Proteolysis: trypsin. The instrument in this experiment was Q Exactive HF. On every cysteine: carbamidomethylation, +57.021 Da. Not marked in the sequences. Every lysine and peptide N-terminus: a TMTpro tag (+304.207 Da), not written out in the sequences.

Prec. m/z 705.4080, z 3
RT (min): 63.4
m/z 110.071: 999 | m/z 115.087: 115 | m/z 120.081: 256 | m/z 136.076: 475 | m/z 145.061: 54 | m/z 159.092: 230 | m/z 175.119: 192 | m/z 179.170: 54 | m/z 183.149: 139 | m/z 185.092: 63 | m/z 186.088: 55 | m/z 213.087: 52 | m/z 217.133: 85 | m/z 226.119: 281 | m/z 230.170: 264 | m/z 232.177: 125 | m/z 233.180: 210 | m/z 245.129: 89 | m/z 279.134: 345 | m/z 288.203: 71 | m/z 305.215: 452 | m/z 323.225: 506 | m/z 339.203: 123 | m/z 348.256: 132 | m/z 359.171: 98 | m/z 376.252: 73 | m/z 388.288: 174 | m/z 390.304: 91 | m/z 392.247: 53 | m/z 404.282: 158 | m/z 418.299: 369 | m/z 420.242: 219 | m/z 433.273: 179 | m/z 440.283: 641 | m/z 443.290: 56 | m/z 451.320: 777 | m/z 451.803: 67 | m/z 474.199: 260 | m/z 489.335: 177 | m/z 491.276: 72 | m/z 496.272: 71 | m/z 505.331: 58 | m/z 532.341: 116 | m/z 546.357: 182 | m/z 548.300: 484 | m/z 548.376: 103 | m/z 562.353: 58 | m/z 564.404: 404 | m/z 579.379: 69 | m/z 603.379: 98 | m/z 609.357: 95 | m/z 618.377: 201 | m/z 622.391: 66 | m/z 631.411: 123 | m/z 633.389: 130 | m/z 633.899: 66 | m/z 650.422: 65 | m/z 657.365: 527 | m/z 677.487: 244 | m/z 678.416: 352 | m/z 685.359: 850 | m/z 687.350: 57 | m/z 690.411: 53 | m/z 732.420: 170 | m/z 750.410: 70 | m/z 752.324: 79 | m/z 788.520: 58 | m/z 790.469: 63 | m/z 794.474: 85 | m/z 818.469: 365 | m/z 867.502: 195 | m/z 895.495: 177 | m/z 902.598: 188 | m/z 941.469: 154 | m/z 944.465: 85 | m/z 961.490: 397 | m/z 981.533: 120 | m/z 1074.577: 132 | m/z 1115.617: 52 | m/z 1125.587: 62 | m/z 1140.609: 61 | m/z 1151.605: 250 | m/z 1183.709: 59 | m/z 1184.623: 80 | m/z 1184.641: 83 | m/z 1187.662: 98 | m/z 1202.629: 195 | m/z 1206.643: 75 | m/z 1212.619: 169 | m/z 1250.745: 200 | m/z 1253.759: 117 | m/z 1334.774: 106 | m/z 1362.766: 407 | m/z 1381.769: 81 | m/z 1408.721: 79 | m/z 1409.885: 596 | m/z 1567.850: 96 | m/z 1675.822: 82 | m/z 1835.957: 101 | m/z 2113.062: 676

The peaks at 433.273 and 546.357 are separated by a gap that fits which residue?
The difference is 113.084, which corresponds to leucine or isoleucine (L/I), residue mass 113.084.

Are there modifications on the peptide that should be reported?
Nope.

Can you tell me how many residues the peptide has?
14 residues long.

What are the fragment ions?
451.320 = y_1; 136.076 = Imm-Y; 305.215 = cleaved tag; 564.404 = y_2; 818.469 = b_5; 677.487 = y_3; 902.598 = y_5; 546.357 = b_2; 433.273 = b_1; 732.420 = y_11-H2O 2+; 1212.619 = b_9; 633.389 = b_3; 981.533 = b_6; 1184.623 = a_9; 451.803 = y_5 2+; 790.469 = a_5; 1125.587 = b_8; 788.520 = y_4-NH3; 443.290 = y_5-NH3 2+; 690.411 = b_4

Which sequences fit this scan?
QISGQYSGSPQLLK - 99%

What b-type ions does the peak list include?
b1, b2, b3, b4, b5, b6, b8 and b9.